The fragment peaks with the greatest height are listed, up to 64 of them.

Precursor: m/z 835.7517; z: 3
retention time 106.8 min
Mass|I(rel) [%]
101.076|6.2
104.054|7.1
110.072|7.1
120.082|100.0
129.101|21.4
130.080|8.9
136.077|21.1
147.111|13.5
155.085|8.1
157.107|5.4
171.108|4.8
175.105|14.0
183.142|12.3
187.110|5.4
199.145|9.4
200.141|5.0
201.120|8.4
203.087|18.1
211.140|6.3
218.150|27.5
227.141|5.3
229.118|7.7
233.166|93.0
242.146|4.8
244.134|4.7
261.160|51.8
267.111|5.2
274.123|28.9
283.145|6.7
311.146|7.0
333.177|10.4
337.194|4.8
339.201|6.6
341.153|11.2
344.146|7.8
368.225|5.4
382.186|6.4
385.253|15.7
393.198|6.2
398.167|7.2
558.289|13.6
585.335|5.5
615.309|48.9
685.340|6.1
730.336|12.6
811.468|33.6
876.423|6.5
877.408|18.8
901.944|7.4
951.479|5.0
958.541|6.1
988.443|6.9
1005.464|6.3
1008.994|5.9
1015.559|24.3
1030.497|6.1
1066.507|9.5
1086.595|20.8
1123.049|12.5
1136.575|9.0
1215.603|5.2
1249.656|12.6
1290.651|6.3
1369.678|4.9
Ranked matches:
  FLLDDVYRNPGPLQFDGPGADAK (high, 99%)
PTMs: none
Elemental formula: C114H169N29O35
Backbone bonds with an ion: 15 of 22
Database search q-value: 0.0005
Source protein: Pyrophosphate--fructose 6-phosphate 1-phosphotransferase subunit alpha (PFP-ALPHA, P21342)
Taxon: Solanum tuberosum
Order not fixed by the main ion series: F1-L2, Y7-N9, P10-G11, P12-L13, P18-A20
Peaks accounted for:
147.11,y1
218.15,y2
333.18,y3
558.29,y6
615.31,y7
730.34,y8
877.41,y9
1005.46,y10
1215.60,y12
1369.68,y14
685.34,y14²⁺
901.94,y17²⁺
951.48,y18²⁺
1008.99,y19²⁺
1066.51,y20²⁺
1123.05,y21²⁺
261.16,b2
1136.58,b9
1290.65,b11
129.10,y1-H2O
200.14,y2-H2O
988.44,y10-NH3
233.17,a2
229.12,int(LD)
339.20,int(PLQ)
344.15,int(LDD)
120.08,F immonium
136.08,Y immonium

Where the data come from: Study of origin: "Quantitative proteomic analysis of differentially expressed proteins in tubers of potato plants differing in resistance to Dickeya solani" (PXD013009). Organism(s): Solanum tuberosum. Conditions of this sample: material: tuber tissue. The proteins underwent trypsin digestion. Acquisition was done on Q Exactive.